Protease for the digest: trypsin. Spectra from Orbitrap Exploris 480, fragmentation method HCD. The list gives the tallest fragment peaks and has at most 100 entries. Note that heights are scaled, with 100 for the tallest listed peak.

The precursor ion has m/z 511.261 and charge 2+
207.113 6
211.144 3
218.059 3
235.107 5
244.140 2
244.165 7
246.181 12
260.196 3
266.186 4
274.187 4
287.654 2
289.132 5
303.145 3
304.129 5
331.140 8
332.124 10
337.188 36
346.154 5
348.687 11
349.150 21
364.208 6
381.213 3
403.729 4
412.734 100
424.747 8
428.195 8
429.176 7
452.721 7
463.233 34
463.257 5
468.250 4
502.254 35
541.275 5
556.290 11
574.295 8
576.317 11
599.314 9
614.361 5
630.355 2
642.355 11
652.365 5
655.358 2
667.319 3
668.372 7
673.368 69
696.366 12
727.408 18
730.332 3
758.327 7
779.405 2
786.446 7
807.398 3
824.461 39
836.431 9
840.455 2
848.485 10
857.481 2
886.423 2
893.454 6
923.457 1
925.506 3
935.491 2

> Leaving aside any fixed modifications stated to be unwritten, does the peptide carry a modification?
Yes. What should be reported: carbamidomethylation on C7.

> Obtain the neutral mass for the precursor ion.
Using (m/z − 1.00728) × 2, the mass is 1020.507 Da.

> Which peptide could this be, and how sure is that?
QGYPIGC(+57.02)KV
Probability correct: 99%
Competing matches: none in contention

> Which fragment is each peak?
y2 +KV (246.181), y4 +GC(+57.02) (463.233), y5 +I (576.317), y6 +P (673.368), y6++ (337.188), y7 +Y (836.431), y8 +G (893.454), b3 +QGY (349.150), b8++ (452.721), b3-H2O (331.140), b3-NH3 (332.124), b4-H2O (428.195), b4-NH3 (429.176), b5-H2O (541.275), b7-H2O (758.327), b8-H2O (886.423), p-H2O++ (502.254), PI internal (211.144), GC(+57.02) internal (218.059), C(+57.02)K internal (289.132), GC(+57.02)K internal (346.154), PIGC(+57.02)K internal (556.290)

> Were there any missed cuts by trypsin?
It contains 1, located after K8.

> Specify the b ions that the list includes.
b3 and b8.

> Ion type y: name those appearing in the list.
y2, y4, y5, y6, y7 and y8.

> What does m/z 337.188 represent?
m/z 337.188: y6++, the last 6 residues (PIGCKV), charge 2+.